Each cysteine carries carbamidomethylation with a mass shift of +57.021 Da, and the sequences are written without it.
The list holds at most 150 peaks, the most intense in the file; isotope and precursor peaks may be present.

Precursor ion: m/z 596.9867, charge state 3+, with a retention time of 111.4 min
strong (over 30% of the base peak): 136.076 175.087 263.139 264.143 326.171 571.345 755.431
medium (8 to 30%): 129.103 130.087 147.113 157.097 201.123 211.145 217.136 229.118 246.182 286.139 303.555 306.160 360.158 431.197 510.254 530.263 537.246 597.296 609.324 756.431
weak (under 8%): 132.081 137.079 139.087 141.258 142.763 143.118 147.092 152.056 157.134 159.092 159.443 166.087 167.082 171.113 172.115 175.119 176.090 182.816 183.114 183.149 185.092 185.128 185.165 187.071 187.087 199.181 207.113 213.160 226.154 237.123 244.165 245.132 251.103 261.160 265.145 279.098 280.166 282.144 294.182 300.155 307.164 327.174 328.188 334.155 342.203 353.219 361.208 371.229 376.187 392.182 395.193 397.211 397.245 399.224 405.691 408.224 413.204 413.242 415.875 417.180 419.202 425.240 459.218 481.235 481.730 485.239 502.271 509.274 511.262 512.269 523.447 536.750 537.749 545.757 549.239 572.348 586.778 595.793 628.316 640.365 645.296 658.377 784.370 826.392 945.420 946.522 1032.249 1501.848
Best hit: MLDAVIDYLPSPLDVK 99%
PTMs: none; Error: +0.2 ppm; Cleavages seen: 10 of 15; Residues whose order the peaks leave open: M1-L2, I6-L9, P12-L13
Peak identities:
  147.113 y1 +K
  246.182 y2 +V
  361.208 y3 +D
  571.345 y5 +PL
  658.377 y6 +S
  755.431 y7 +P
  245.132 b2 +ML
  360.158 b3 +D
  431.197 b4 +A
  530.263 b5 +V
  129.103 y1-H2O
  130.087 y1-NH3
  640.365 y6-H2O
  217.136 a2
  502.271 a5
  282.144 internal PSP
  286.139 internal DAV
  300.155 internal LDA
  326.171 internal PLD
  328.188 internal VID
  392.182 internal IDY
  399.224 internal LDAV
  413.204 internal SPLD
  425.240 internal PLDV
  510.254 internal PSPLD
  609.324 internal PSPLDV
  136.076 imm. Y
  137.079 imm. Y isotope
  327.174 internal PLD isotope
  511.262 internal PSPLD isotope
  572.348 y5 isotope
  756.431 y7 isotope

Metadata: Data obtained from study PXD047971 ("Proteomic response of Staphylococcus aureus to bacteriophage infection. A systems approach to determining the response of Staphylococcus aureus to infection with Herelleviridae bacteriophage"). Organism of origin: Staphylococcus aureus. Sample details: strain: SA191REV (sequence type 239); material: cells; medium: LB. Protease used: trypsin. Instrument used: Q Exactive HF.